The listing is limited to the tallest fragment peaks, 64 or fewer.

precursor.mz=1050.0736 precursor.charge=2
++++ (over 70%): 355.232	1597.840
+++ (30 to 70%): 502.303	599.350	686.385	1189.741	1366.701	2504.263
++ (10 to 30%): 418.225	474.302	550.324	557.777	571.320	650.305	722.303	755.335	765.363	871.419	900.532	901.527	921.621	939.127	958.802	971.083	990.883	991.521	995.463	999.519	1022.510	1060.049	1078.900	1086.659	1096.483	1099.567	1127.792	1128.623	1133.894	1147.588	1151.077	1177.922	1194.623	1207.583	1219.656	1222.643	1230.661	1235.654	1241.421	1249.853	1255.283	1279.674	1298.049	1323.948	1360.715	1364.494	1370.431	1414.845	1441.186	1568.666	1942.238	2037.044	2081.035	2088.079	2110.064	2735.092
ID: IQIFPVDSAIDTISPLNQK (0.90)
Explained intensity: 27%
Bonds covered: 7 of 18
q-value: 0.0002
Precursor neutral mass: 2098.133 Da
Order not shown by the fragments: I1-I3, V6-A9, I10-D11, T12-I13, S14-P15, L16-K19
Peak labels: 686.385: y(6), 900.532: y(8), 1128.623: y(10), 355.232: b(3), 502.303: b(4), 599.350: b(5), 1597.840: b(15), 474.302: a(4)

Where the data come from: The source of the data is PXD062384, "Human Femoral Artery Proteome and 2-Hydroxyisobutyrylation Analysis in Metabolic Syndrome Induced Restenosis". The sample material stems from Homo sapiens. Protein cleavage by trypsin. Mass spectrometer: timsTOF Pro. Peaks come from MaxQuant's processed lists, in which most multiply charged fragments are given as 1+.